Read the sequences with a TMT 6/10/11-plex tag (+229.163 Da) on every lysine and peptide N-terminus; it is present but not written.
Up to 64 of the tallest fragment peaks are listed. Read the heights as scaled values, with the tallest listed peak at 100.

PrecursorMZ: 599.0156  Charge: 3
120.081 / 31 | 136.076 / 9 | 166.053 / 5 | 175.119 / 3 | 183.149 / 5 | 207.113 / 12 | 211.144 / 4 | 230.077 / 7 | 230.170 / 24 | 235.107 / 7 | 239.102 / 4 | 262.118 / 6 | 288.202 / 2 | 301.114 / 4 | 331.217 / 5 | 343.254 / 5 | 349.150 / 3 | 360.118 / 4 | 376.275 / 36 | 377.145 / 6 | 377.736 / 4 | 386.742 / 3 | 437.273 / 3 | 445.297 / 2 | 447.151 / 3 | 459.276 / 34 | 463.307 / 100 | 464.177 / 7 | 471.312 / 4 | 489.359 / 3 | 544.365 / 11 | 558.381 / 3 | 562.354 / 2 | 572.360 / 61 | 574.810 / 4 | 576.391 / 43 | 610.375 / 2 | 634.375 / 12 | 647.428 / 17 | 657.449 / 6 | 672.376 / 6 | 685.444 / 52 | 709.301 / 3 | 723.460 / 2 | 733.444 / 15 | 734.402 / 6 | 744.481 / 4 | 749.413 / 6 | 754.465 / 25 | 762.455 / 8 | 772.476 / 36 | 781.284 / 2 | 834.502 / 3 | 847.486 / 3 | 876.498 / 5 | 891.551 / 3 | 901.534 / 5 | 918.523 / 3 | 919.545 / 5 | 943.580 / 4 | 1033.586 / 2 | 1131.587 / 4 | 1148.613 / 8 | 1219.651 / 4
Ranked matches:
- TQLLSFNDALSK: 99%
Modifications: only the fixed ones | Formula: C75[13C]8H137N17[15N]2O24 | Mass error: -2.4 ppm | Matched intensity: 81% | Backbone bonds with an ion: 11 of 11 | From protein: Protein brunelleschi (brun, Q9VIL0) | Position in protein: 1103-1114 | Organism: Drosophila melanogaster | Observed mass: 1794.025 Da | Order not fixed by the main ion series: none
Assignments:
120.081 / 31 imm(F) | 136.076 / 9 ? | 166.053 / 5 ? | 175.119 / 3 ? | 183.149 / 5 ? | 207.113 / 12 internal SF-28 | 211.144 / 4 ? | 230.077 / 7 internal ND | 230.170 / 24 intact tag | 235.107 / 7 internal SF | 239.102 / 4 ? | 262.118 / 6 internal FN | 288.202 / 2 ? | 301.114 / 4 internal NDA | 331.217 / 5 b1 | 343.254 / 5 ? | 349.150 / 3 internal SFN | 360.118 / 4 ? | 376.275 / 36 y1 | 377.145 / 6 internal FND | 377.736 / 4 ? | 386.742 / 3 ? | 437.273 / 3 ? | 445.297 / 2 y2-18 | 447.151 / 3 ? | 459.276 / 34 b2 | 463.307 / 100 y2 | 464.177 / 7 internal SFND | 471.312 / 4 ? | 489.359 / 3 ? | 544.365 / 11 a3 | 558.381 / 3 y3-18 | 562.354 / 2 ? | 572.360 / 61 b3 | 574.810 / 4 ? | 576.391 / 43 y3 | 610.375 / 2 ? | 634.375 / 12 ? | 647.428 / 17 y4 | 657.449 / 6 a4 | 672.376 / 6 ? | 685.444 / 52 b4 | 709.301 / 3 ? | 723.460 / 2 ? | 733.444 / 15 ? | 734.402 / 6 ? | 744.481 / 4 a5 | 749.413 / 6 ? | 754.465 / 25 b5-18 | 762.455 / 8 y5 | 772.476 / 36 b5 | 781.284 / 2 ? | 834.502 / 3 ? | 847.486 / 3 ? | 876.498 / 5 y6 | 891.551 / 3 a6 | 901.534 / 5 b6-18 | 918.523 / 3 ? | 919.545 / 5 b6 | 943.580 / 4 ? | 1033.586 / 2 b7 | 1131.587 / 4 b8-17 | 1148.613 / 8 b8 | 1219.651 / 4 b9

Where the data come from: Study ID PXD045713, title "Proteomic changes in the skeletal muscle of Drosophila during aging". Organism(s): Drosophila melanogaster. Proteins were digested with trypsin. The instrument was Orbitrap Fusion, and the fragmentation method was HCD.